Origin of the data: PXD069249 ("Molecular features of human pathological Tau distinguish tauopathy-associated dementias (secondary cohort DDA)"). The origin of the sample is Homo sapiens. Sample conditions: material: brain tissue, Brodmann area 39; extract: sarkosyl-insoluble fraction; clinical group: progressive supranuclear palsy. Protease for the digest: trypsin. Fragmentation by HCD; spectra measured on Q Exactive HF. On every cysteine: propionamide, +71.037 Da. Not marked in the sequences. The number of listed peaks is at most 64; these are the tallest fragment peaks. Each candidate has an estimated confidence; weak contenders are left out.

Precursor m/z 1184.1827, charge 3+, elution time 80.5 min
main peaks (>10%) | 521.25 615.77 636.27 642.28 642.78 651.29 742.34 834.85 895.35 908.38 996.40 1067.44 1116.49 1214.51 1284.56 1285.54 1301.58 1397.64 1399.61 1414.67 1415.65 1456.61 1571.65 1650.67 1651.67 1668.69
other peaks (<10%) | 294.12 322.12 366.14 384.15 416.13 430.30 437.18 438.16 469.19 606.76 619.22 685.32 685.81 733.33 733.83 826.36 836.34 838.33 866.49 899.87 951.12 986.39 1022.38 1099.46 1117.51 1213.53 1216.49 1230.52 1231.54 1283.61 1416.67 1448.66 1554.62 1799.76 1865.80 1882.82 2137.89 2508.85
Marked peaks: {"521.25": "y4", "636.27": "y5", "838.33": "y7", "895.35": "y8", "996.40": "y9", "1067.44": "y10", "1214.51": "y11", "1285.54": "y12", "1399.61": "y13", "1456.61": "y14", "1571.65": "y15", "1668.69": "y16", "834.85": "y16 2+", "908.38": "y17 2+", "1116.49": "b10", "1230.52": "b11", "615.77": "b11 2+", "1301.58": "b12", "651.29": "b12 2+", "1414.67": "b13", "1882.82": "b16", "1554.62": "y15-NH3", "1650.67": "y16-H2O", "1651.67": "y16-NH3", "899.87": "y17-NH3 2+", "986.39": "b9-NH3", "1099.46": "b10-NH3", "1213.53": "b11-NH3", "606.76": "b11-H2O 2+", "1284.56": "b12-NH3", "642.28": "b12-H2O 2+", "642.78": "b12-NH3 2+", "1397.64": "b13-NH3", "1865.80": "b16-NH3", "294.12": "int CF-CO", "322.12": "int CF", "384.15": "int PN[Deamidated]GN", "469.19": "int CFF"}
Rank 1: QTFTGHESDINAICFFPN[Deamidated]GNAFATGSDDATCR
Posterior probability: 0.98
Mods: deamidation on N18 | Formula: C151H220N42O54S2 | Monoisotopic mass: 3549.5201 Da | Precursor mass error: +1.7 ppm | Share of listed intensity explained: 83% | Bond coverage: 17 of 31 | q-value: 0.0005 | Measured neutral mass: 3549.526 Da | Order not shown by the fragments: Q1-I10, C14-F15, S26-D27, A29-R32